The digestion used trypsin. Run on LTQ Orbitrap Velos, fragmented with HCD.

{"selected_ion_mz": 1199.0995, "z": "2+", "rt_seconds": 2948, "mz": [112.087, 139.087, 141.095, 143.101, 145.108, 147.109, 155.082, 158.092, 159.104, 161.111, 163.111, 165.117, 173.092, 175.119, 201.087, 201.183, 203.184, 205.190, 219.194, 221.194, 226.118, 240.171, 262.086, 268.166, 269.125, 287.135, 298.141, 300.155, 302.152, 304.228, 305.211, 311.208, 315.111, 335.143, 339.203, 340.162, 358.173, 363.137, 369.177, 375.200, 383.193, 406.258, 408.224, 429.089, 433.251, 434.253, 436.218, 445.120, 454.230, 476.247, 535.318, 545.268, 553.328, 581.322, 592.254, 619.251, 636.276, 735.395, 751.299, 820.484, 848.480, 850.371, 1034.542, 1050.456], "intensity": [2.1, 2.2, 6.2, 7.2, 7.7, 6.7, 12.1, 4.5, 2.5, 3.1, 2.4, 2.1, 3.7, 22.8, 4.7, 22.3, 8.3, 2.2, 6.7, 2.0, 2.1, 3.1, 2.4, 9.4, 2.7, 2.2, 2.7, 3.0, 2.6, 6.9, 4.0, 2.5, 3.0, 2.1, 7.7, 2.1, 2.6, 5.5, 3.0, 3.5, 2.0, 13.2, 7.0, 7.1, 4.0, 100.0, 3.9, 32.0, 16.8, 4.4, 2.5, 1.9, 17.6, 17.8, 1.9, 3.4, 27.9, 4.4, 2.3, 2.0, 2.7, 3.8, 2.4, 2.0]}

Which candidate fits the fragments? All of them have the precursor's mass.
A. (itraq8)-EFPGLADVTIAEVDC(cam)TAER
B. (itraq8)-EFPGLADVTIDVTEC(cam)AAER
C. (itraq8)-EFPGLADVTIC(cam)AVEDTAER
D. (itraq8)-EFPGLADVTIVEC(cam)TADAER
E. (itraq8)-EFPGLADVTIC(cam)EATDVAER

The answer is (itraq8)-EFPGLADVTIAEVDC(cam)TAER, option A. Matching the b and y ions to the spectrum gives 12 for A, 8 for B, 9 for C, 8 for D and 8 for E.

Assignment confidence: 99%
Fragment assignments: 112.087 imm(R-NH3) | 155.082 internal-PG | 158.092 y1-NH3 | 173.092 internal-TA | 175.119 y1 | 201.087 internal-AE | 262.086 internal-C(cam)T | 268.166 internal-PGL | 287.135 y2-NH3 | 300.155 internal-LAD | 302.152 internal-FPG | 305.211 cleaved tag | 339.203 internal-PGLA | 358.173 y3-NH3 | 375.200 y3 | 406.258 a1 | 434.253 b1 | 454.230 internal-PGLAD | 476.247 y4 | 553.328 a2 | 581.322 b2 | 619.251 y5-NH3 | 636.276 y5 | 735.395 b4 | 751.299 y6 | 820.484 a5 | 848.480 b5 | 850.371 y7 | 1034.542 b7 | 1050.456 y9